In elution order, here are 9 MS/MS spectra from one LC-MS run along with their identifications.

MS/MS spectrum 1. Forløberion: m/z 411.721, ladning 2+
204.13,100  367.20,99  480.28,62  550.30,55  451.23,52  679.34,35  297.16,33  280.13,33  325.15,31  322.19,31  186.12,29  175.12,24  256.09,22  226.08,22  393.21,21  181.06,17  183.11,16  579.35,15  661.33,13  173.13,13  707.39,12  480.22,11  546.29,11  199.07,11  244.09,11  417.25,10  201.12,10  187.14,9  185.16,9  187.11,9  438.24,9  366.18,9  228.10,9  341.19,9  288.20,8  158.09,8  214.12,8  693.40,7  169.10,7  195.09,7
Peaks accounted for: 204.13 = y2; 367.20 = y3; 480.28 = y4; 579.35 = y5; 693.40 = y6; 244.09 = b2; 186.12 = y2-18; 187.11 = y2-17; 226.08 = b2-18; 325.15 = b3-18; 438.24 = b4-18; 214.12 = internal-NV
Shortlist:
  ENVLYGK	99%

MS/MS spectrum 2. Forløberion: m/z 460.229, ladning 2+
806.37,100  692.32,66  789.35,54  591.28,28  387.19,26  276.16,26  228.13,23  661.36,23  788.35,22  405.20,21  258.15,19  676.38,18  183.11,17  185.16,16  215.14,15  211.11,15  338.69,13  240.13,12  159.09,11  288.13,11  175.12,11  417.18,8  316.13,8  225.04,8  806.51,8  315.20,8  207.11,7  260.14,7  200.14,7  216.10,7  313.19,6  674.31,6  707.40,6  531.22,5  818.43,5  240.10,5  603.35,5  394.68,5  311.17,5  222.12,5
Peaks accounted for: 276.16 = y2; 405.20 = y3; 591.28 = y4; 692.32 = y5; 806.37 = y6; 228.13 = b2; 258.15 = y2-18; 387.19 = y3-18; 674.31 = y5-18; 788.35 = y6-18; 789.35 = y6-17; 394.68 = y6-18^2+; 211.11 = b2-17; 311.17 = b3-18; 200.14 = a2; 216.10 = internal-NT; 260.14 = internal-TW-28; 288.13 = internal-TW; 316.13 = internal-WE; 417.18 = internal-TWE; 531.22 = internal-NTWE; 159.09 = imm. W
Shortlist:
  INTWEEK	99%

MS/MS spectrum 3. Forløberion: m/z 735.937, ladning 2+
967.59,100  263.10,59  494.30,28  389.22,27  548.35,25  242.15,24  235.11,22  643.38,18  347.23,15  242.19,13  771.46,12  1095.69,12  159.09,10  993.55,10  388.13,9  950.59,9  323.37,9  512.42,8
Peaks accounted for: 643.38 = y6; 967.59 = y9; 1095.69 = y10; 548.35 = y10^2+; 263.10 = b2; 235.11 = a2; 242.19 = internal-IK
Shortlist:
  DFIKPVKPNTIAK	90%

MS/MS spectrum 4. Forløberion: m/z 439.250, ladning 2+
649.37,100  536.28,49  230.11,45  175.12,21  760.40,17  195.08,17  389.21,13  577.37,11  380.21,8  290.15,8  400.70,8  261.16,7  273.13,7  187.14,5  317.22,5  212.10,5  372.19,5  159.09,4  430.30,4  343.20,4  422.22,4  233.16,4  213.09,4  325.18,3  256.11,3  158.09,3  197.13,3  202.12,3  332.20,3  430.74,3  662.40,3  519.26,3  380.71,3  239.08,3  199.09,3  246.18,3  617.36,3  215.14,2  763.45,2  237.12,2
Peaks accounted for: 246.18 = y2; 317.22 = y3; 430.30 = y4; 577.37 = y5; 763.45 = y6; 273.13 = a2; 430.74 = p-17^2+; 159.09 = imm. W
Shortlist:
  NWFIAVK	90%

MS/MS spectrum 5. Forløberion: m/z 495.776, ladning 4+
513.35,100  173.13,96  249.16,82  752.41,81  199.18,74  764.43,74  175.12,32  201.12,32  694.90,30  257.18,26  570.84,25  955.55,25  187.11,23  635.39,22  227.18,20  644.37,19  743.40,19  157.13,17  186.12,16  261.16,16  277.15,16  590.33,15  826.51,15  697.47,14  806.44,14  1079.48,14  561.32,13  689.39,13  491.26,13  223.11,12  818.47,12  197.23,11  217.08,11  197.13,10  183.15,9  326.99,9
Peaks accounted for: 175.12 = y1; 513.35 = y4; 257.18 = y4^2+; 697.47 = y6; 826.51 = y7; 955.55 = y8; 570.84 = y10^2+; 644.37 = y11^2+; 694.90 = y12^2+; 752.41 = y13^2+; 277.15 = b2; 743.40 = y13-18^2+; 249.16 = a2; 173.13 = internal-SI-28; 186.12 = internal-GK; 201.12 = internal-SI; 217.08 = internal-DT
Shortlist:
  LYSIDTFGKEEALPLKR	99%

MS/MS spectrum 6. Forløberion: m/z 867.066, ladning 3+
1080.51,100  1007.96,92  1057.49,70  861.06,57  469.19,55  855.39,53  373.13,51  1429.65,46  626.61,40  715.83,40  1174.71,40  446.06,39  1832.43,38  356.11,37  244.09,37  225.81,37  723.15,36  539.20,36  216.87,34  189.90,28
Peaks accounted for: 1080.51 = y10; 1429.65 = y13; 1007.96 = y18^2+; 1057.49 = y19^2+; 244.09 = b2; 373.13 = b3; 356.11 = b3-17; 469.19 = b4-17; 861.06 = p-18^3+
Shortlist:
  QDELVDLYGHPHDPNGIGSFC[Carbamidomethyl]TK	90%

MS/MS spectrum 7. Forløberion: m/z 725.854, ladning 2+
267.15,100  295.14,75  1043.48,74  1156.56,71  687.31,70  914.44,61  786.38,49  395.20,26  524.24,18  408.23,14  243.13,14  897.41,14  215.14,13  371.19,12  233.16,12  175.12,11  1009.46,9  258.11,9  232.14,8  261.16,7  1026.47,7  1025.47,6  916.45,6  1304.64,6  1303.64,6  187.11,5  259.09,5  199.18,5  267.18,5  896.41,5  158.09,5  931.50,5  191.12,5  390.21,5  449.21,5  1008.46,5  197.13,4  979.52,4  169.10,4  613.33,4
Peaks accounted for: 175.12 = y1; 232.14 = y2; 395.20 = y3; 524.24 = y4; 687.31 = y5; 786.38 = y6; 914.44 = y7; 1043.48 = y8; 1156.56 = y9; 295.14 = b2; 408.23 = b3; 158.09 = y1-17; 897.41 = y7-17; 449.21 = y7-17^2+; 1025.47 = y8-18; 267.15 = a2; 215.14 = internal-LE-28; 233.16 = internal-FL-28; 243.13 = internal-LE; 258.11 = internal-EQ; 261.16 = internal-FL; 371.19 = internal-LEQ; 390.21 = internal-FLE; 1026.47 = y8-18 iso1
Shortlist:
  FFLEQVYEYGR	99%

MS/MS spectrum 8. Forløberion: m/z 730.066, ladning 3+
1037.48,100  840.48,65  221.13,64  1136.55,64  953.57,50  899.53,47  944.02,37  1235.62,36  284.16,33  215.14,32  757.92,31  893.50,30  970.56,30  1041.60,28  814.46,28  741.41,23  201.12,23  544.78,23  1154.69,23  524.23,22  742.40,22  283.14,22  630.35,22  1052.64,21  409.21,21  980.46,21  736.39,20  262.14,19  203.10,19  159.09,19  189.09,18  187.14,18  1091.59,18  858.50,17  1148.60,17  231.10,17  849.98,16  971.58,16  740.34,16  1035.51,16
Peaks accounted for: 262.14 = y2; 409.21 = y3; 524.23 = y4; 736.39 = y6; 980.46 = y8; 1037.48 = y9; 1136.55 = y10; 1235.62 = y11; 741.41 = b7; 840.48 = b8; 953.57 = b9; 1052.64 = b10
Shortlist:
  IKELGAEVIVVGDELVDFDK	99%

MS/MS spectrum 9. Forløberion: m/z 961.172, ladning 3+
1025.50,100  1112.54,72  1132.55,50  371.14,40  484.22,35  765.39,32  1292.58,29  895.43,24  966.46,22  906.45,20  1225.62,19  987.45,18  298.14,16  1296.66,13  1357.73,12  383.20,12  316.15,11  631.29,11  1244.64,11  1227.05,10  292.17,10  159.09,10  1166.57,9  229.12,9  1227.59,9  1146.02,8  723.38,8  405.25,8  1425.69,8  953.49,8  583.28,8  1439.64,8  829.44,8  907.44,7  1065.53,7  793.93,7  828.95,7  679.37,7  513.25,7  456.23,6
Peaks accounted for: 765.39 = y7; 383.20 = y7^2+; 1025.50 = y9; 513.25 = y9^2+; 1112.54 = y10; 1225.62 = y11; 1296.66 = y12; 1425.69 = y13; 292.17 = b2; 405.25 = b3; 1244.64 = b12; 1357.73 = b13; 679.37 = b13^2+; 828.95 = b16^2+; 229.12 = internal-VE
Shortlist:
  YKIPALADDSGLIVEAISPYPGVYSSR	90%

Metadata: Taxonomy: Aquifex aeolicus. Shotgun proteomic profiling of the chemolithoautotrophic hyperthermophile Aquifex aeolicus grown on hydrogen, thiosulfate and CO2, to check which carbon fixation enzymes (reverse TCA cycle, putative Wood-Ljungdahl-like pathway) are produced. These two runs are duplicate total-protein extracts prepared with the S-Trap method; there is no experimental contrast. Experimental condition: strain: VF5; material: cells; medium: SME mineral medium with H2/CO2 and thiosulfate; time: late exponential phase; extract: soluble fraction. Digest: trypsin. Instrument used: Q Exactive. Fragmentation used: HCD.